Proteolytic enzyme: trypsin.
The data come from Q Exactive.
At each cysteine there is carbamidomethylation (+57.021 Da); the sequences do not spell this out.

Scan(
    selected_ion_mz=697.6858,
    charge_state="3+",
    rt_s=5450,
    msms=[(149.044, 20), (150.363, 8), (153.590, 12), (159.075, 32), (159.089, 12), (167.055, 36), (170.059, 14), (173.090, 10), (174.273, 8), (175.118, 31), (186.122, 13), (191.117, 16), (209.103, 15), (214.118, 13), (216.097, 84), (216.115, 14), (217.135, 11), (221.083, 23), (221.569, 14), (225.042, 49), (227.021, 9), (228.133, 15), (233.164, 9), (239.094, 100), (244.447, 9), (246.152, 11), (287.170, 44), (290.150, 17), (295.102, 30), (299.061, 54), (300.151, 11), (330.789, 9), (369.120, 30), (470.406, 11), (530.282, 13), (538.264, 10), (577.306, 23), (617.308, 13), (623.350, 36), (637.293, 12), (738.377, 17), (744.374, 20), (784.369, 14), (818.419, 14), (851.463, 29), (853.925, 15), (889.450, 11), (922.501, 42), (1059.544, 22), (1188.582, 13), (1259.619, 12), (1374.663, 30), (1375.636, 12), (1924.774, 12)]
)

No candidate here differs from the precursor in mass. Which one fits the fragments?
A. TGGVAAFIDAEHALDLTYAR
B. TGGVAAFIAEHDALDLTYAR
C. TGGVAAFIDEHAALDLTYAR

Result: A, TGGVAAFIDAEHALDLTYAR.

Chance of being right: 99%
Fragment assignments:
175.118,y1
246.152,y2
623.350,y5
738.377,y6
851.463,y7
922.501,y8
1059.544,y9
530.282,y9^2
1188.582,y10
1259.619,y11
1374.663,y12
744.374,y13^2
159.075,b2
216.097,b3
214.118,int. GGV
228.133,int. GVA
290.150,int. AAF
300.151,int. IDA